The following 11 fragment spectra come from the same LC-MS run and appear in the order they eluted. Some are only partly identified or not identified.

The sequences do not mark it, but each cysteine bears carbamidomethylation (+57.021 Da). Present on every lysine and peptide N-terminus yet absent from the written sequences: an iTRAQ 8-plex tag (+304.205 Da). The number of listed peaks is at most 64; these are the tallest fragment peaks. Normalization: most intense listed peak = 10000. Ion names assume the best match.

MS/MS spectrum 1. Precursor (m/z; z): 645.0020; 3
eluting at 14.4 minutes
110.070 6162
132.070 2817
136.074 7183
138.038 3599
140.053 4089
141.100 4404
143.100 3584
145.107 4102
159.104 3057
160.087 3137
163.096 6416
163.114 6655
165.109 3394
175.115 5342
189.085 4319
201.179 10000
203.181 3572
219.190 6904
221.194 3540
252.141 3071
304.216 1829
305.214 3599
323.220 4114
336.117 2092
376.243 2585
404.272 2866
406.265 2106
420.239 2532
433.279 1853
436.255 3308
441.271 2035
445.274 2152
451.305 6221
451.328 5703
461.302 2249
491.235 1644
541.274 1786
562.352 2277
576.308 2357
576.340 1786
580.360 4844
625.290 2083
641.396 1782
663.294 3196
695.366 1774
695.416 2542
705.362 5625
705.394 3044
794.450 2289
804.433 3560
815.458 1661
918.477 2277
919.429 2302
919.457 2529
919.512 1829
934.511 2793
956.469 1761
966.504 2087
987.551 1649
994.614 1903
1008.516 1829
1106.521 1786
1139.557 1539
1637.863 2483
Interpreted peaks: 580.36 y2, 794.45 y4, 966.50 y6, 461.30 b2, 576.34 b3, 705.36 b4, 804.43 b5, 1139.56 b8, 562.35 y2-H2O, 136.07 imm(Y), 305.21 whole tag
Rank 1: VGDEVYGDVN[Deamidated]EK
Assignment confidence: very high, 98%
Monoisotopic mass: 1931.9938 Da | Precursor mass error: -5.0 ppm | Share of listed intensity explained: 18% | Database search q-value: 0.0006

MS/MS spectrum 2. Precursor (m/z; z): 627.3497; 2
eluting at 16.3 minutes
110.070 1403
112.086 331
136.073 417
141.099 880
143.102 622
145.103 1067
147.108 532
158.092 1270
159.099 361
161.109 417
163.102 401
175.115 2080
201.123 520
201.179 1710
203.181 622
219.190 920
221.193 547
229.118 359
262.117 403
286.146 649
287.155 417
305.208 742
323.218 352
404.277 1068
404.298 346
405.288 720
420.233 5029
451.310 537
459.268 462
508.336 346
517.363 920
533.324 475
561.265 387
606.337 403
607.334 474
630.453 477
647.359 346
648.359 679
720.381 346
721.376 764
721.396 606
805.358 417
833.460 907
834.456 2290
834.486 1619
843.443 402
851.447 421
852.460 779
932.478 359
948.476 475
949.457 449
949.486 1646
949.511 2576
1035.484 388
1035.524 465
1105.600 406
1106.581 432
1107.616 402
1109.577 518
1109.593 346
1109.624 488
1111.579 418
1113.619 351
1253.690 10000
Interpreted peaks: 459.27 y5, 606.34 y6, 720.38 y7, 833.46 y8, 420.23 b1, 533.32 b2, 647.36 b3, 851.45 b5, 158.09 y1-NH3, 286.15 y3-NH3, 112.09 imm(R-NH3), 648.36 b3+i
Rank 1: DINFGVGAR with an M+1 precursor
Assignment confidence: very high, 99%
Monoisotopic mass: 1251.6878 Da | Share of listed intensity explained: 20% | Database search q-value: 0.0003

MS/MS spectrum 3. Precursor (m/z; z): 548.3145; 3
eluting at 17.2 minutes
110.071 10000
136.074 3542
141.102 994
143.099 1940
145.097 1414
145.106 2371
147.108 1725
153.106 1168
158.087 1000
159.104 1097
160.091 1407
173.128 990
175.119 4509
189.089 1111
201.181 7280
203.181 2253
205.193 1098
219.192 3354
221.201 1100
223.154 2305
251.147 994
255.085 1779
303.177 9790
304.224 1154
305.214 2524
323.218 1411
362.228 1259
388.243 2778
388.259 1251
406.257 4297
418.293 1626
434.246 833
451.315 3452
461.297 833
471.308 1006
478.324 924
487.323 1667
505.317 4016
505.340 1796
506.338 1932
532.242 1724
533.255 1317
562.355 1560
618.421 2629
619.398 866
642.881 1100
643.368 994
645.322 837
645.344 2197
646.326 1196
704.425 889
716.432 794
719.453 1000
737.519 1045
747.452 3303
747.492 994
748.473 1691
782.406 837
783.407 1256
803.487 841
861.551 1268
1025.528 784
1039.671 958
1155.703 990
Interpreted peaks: 175.12 y1, 303.18 y2, 532.24 y4, 645.32 y5, 782.41 y6, 406.26 b1, 618.42 b3, 747.45 b4, 487.32 b2-H2O, 110.07 imm(H), 305.21 whole tag, 646.33 y5+i, 783.41 y6+i
Rank 1: TVLELHINDQR with an M+1 precursor
Assignment confidence: very high, 99%
Monoisotopic mass: 1640.9153 Da | Share of listed intensity explained: 35% | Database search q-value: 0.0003

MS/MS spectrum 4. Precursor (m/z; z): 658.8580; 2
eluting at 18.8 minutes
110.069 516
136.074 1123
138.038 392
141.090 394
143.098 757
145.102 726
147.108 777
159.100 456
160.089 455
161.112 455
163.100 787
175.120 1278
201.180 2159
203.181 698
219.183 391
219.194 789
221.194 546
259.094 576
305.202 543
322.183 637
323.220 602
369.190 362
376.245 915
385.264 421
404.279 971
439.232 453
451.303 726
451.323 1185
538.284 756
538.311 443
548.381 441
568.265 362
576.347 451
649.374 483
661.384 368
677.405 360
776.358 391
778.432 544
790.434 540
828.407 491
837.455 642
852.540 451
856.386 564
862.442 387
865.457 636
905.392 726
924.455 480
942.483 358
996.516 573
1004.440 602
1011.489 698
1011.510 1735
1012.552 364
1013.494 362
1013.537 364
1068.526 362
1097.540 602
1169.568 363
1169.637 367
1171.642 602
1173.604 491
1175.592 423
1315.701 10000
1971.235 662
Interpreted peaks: 175.12 y1, 538.31 y4, 837.46 y7, 649.37 b4, 778.43 b5, 865.46 b6, 136.07 imm(Y)
Rank 1: SSAVESYLR with an M+1 precursor
Assignment confidence: moderate, 65%
Other possibilities: other, very low, 35%

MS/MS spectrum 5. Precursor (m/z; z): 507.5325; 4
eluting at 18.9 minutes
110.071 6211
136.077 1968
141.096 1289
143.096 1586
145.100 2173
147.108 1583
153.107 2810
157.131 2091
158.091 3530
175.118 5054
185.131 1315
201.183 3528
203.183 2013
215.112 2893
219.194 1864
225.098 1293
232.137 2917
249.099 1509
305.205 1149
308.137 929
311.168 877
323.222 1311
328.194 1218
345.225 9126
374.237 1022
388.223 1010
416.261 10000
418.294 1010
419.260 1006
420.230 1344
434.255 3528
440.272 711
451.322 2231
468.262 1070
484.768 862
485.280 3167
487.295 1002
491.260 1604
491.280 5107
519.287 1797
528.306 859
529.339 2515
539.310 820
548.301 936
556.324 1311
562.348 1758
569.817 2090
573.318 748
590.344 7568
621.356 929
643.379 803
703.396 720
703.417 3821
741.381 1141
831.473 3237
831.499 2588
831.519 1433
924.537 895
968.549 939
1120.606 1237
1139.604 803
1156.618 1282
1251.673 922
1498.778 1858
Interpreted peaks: 175.12 y1, 232.14 y2, 345.23 y3, 416.26 y4, 529.34 y5, 643.38 y6, 434.26 b1, 491.28 b2, 590.34 b3, 703.42 b4, 831.50 b5, 968.55 b6, 484.77 b6²⁺, 1156.62 b8, 1498.78 b11, 158.09 y1-NH3, 215.11 y2-NH3, 328.19 y3-NH3, 741.38 y7-NH3, 519.29 b7-H2O²⁺, 1139.60 b8-NH3, 569.82 b8-H2O²⁺, 562.35 a3, 225.10 HS internal, 110.07 imm(H)
Rank 1: EGVIQHSTIN[Deamidated]NLAIGR
Assignment confidence: moderate, 65%
Other possibilities: EGVIQHSTINN[Deamidated]LAIGR, very low, 30%

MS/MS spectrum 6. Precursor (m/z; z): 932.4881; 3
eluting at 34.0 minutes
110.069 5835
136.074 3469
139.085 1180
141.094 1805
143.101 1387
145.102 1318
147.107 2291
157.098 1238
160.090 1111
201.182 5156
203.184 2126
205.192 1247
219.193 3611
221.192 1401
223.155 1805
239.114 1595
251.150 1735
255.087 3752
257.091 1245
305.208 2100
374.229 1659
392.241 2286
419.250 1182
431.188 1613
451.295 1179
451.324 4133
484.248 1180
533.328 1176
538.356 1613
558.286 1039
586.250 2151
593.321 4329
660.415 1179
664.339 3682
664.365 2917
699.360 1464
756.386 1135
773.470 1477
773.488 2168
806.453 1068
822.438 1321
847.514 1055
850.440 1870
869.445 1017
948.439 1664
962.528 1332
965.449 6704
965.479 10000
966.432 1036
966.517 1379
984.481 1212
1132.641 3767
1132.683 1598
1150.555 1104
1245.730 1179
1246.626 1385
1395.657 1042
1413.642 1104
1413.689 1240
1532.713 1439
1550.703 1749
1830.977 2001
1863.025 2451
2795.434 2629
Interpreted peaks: 451.32 y1, 847.51 y5, 962.53 y6, 1132.64 y8, 1245.73 y9, 1830.98 y14, 392.24 b1, 593.32 b3, 664.37 b4, 850.44 b5, 965.45 b6, 1413.64 b10, 1550.70 b11, 1150.56 y18-NH3²⁺, 948.44 b6-NH3, 1395.66 b10-H2O, 1532.71 b11-H2O, 966.43 b15-NH3²⁺, 822.44 a5, 2795.43 parent, 110.07 imm(H), 136.07 imm(Y), 305.21 whole tag
Rank 1: SSNAWDPSYTHIGIDVN[Ammonia-loss]SIK
Assignment confidence: moderate, 70%
Other possibilities: other, very low, 30%

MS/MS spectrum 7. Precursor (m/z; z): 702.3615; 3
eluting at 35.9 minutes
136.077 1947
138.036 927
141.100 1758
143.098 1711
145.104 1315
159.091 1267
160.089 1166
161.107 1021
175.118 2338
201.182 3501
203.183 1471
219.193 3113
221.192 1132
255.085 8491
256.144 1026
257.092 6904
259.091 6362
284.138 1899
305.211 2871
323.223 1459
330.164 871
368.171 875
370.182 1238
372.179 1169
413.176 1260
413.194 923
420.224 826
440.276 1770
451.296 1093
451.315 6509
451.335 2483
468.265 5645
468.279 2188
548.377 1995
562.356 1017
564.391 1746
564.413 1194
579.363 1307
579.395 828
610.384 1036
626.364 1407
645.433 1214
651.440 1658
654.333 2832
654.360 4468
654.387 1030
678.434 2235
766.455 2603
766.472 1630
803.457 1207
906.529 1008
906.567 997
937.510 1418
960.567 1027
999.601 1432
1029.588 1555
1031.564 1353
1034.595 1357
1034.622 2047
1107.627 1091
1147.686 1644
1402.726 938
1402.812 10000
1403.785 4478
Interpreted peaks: 451.32 y1, 564.41 y2, 651.44 y3, 766.46 y4, 468.28 b1, 654.36 b2, 937.51 b4, 906.53 y6-H2O, 440.28 a1, 626.36 a2, 136.08 imm(Y), 159.09 imm(W)
Rank 1: YWPWEDGTN[Deamidated]SLK
Assignment confidence: very high, 98%
Monoisotopic mass: 2104.0727 Da | Precursor mass error: -4.8 ppm | Share of listed intensity explained: 20% | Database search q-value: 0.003

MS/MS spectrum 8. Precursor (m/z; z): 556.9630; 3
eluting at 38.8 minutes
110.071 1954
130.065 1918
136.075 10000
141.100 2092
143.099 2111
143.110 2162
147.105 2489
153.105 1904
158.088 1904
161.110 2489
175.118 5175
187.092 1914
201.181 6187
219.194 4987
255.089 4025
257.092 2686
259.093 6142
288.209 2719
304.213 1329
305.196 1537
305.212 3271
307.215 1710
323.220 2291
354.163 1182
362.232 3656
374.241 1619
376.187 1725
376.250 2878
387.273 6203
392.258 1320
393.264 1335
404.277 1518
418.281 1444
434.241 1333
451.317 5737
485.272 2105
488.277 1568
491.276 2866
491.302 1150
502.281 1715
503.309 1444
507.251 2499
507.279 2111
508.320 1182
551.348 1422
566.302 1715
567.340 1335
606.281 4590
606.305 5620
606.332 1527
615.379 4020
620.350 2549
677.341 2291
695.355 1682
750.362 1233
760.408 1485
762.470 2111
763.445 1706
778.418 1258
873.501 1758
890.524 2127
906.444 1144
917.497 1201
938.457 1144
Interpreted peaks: 175.12 y1, 387.27 y3, 615.38 y5, 890.52 y7, 376.25 b1, 491.28 b2, 606.31 b3, 677.34 b4, 906.44 b6, 485.27 y4-NH3, 376.19 FLD internal, 305.21 whole tag
Rank 1: ADDATQFLDVIR with an M+1 precursor
Assignment confidence: very high, 98%
Monoisotopic mass: 1666.8833 Da | Share of listed intensity explained: 24% | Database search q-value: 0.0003

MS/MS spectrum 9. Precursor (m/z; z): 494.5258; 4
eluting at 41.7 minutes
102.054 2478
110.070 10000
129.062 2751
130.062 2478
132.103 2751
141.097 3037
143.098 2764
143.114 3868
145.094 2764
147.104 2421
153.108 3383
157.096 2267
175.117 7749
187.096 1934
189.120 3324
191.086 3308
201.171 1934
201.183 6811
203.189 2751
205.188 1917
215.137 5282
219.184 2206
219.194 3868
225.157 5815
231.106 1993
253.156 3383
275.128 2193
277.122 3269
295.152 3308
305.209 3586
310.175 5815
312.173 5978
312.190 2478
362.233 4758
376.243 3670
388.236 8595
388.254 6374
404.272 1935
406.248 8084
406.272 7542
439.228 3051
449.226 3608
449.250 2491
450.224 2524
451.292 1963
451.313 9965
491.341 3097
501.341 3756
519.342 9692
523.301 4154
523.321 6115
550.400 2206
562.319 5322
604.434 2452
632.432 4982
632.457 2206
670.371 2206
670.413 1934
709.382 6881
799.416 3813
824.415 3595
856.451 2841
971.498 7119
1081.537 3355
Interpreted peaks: 175.12 y1, 312.17 y2, 562.32 y4, 709.38 y5, 824.42 y6, 971.50 y7, 519.34 b2, 632.43 b3, 295.15 y2-NH3, 1081.54 y8-H2O, 501.34 b2-H2O, 491.34 a2, 604.43 a3, 102.05 imm(E), 110.07 imm(H), 305.21 whole tag
Rank 1: TLLLEQFDFLHHR with an M+2 precursor
Assignment confidence: high, 85%
Other possibilities: TLLLEQ[Deamidated]FDFLHHR with an M+1 precursor, very low, 10%
Monoisotopic mass: 1972.0837 Da | Share of listed intensity explained: 32% | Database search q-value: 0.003

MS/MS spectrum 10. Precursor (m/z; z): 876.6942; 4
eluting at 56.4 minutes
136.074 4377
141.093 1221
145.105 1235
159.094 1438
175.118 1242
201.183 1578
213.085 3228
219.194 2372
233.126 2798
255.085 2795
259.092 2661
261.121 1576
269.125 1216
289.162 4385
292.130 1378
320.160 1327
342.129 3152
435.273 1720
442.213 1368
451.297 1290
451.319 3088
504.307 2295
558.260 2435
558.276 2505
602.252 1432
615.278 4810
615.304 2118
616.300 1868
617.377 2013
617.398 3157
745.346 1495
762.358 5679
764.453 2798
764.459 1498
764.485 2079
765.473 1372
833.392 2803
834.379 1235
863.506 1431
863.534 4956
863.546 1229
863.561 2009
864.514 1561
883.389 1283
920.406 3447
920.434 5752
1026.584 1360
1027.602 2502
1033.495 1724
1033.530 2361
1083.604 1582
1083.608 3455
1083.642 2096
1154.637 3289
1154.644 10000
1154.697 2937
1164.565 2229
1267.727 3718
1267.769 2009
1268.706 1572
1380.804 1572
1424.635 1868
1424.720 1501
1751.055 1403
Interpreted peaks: 175.12 y1, 289.16 y3, 558.26 y6, 615.28 y7, 762.36 y8, 833.39 y9, 920.43 y10, 1033.50 y11, 1164.57 y12, 1424.64 y14, 883.39 y17²⁺, 504.31 b2, 617.40 b3, 764.46 b4, 863.53 b5, 1026.58 b6, 1083.61 b7, 1154.64 b8, 1267.73 b9, 1380.80 b10, 213.09 PD internal, 233.13 PY-CO internal, 261.12 PY internal, 292.13 YGA internal, 320.16 VYG internal, 342.13 PDE internal, 136.07 imm(Y)
Rank 1: AQIFVYGALIQGTAPDEPYMISAFGGPDGGR with an M+1 precursor
Assignment confidence: high, 95%
Monoisotopic mass: 3501.7545 Da | Share of listed intensity explained: 54% | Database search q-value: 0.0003

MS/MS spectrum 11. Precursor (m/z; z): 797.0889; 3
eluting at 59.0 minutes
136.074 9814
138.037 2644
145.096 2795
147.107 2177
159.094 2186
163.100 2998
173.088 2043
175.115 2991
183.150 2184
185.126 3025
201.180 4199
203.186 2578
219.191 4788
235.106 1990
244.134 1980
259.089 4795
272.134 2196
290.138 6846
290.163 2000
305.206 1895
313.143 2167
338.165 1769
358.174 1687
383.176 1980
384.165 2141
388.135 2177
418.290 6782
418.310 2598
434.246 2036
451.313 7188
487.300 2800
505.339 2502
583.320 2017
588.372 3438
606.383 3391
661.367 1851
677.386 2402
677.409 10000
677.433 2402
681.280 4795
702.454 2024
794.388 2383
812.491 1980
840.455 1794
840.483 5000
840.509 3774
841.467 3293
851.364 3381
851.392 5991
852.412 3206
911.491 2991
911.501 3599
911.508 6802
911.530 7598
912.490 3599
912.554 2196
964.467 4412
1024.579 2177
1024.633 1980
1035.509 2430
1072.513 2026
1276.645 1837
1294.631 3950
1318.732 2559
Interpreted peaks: 175.12 y1, 290.14 y2, 681.28 y5, 851.39 y7, 964.47 y8, 1035.51 y9, 1294.63 y12, 418.29 b1, 606.38 b3, 677.41 b4, 840.48 b5, 911.51 b6, 1024.58 b7, 272.13 y2-H2O, 588.37 b3-H2O, 136.07 imm(Y)
Rank 1: LSTAYAIATGTALGIFEDN[Deamidated]R
Assignment confidence: very high, 98%
Monoisotopic mass: 2388.2480 Da | Precursor mass error: -1.3 ppm | Share of listed intensity explained: 38% | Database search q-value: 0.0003

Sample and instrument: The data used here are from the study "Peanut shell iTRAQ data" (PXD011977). The sample derives from Arachis hypogaea. Recorded for this sample: run type: fraction series; material: shell; extract: high-pH reversed-phase peptide fraction; itraq channels: mixed treatment conditions. Peptides were produced with trypsin as the protease. Instrument of acquisition: TripleTOF 5600.